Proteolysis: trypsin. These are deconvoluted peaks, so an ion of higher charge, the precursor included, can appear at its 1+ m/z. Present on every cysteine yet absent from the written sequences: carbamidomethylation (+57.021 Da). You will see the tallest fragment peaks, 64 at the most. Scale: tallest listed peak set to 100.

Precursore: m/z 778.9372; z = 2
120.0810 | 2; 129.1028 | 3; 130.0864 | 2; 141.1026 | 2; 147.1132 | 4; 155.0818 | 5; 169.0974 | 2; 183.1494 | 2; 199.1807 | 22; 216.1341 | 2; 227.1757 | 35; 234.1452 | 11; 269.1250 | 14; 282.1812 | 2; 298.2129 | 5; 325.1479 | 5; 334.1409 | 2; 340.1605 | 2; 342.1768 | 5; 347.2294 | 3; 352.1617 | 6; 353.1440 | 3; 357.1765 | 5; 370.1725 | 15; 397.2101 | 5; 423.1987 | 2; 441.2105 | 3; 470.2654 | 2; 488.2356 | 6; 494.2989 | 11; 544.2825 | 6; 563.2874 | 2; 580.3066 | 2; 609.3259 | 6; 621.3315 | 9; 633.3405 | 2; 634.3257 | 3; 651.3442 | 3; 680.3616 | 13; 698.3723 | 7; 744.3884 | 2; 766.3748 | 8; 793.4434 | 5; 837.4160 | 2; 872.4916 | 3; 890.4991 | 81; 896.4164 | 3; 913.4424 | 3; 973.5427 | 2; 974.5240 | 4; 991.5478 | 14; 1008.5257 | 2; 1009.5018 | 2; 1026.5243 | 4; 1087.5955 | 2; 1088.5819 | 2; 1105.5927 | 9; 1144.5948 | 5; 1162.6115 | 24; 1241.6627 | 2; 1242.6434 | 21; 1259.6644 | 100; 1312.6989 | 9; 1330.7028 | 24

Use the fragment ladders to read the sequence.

A neutral mass of 1555.860 Da follows from the precursor at m/z 778.9372 with charge 2+.

y ions: C-terminus first, starting mass water plus a proton (19.018):
y1 147.1132: +128.0954 = K
y2 234.1452: +87.0320 = S
y3 347.2294: +113.0842 = L/I
y4 494.2989: +147.0695 = F
y5 609.3259: +115.0270 = D
y6 680.3616: +71.0357 = A
y7 793.4434: +113.0818 = L/I
y8 890.4991: +97.0557 = P
y9 991.5478: +101.0487 = T
y10 1105.5927: +114.0449 = N
y11 1162.6115: +57.0188 = G
y12 1259.6644: +97.0529 = P
y13 1330.7028: +71.0384 = A
What is left from the last y ion to MH+: 226.16 = maybe L/I + L/I

b ladder, starting at 1.007 for a proton, read from the N-terminus:
b2 227.1757: +226.1684 = maybe L/I + L/I
b3 298.2129: +71.0372 = A

So far the sequence reads (226.1684 Da)APGNTPLADFLSK, with masses in place of the unread parts. Mass does not tell L from I, so L stands for either.

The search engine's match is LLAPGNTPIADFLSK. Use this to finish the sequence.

Gap 226.1684 -> LL (226.168)
Its calculated mass is 1555.861 Da, and the precursor gives 1555.860.

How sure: high, 99%
Ion assignments: 120.0810 -> Imm-F | 129.1028 -> y(1)-18 | 130.0864 -> y(1)-17 | 141.1026 -> AP-28 internal | 147.1132 -> y(1) | 155.0818 -> PG internal | 169.0974 -> AP internal | 199.1807 -> a(2) | 216.1341 -> y(2)-18 | 227.1757 -> b(2) | 234.1452 -> y(2) | 269.1250 -> PGN internal | 282.1812 -> LAP internal | 298.2129 -> b(3) | 334.1409 -> ADF internal | 340.1605 -> APGN internal | 347.2294 -> y(3) | 370.1725 -> PGNT internal | 397.2101 -> PIAD internal | 494.2989 -> y(4) | 580.3066 -> PGNTPI internal | 609.3259 -> y(5) | 621.3315 -> y(12)-18^2 | 680.3616 -> y(6) | 793.4434 -> y(7) | 872.4916 -> y(8)-18 | 890.4991 -> y(8) | 973.5427 -> y(9)-18 | 974.5240 -> y(9)-17 | 991.5478 -> y(9) | 1105.5927 -> y(10) | 1144.5948 -> y(11)-18 | 1162.6115 -> y(11) | 1241.6627 -> y(12)-18 | 1242.6434 -> y(12)-17 | 1259.6644 -> y(12) | 1312.6989 -> y(13)-18 | 1330.7028 -> y(13)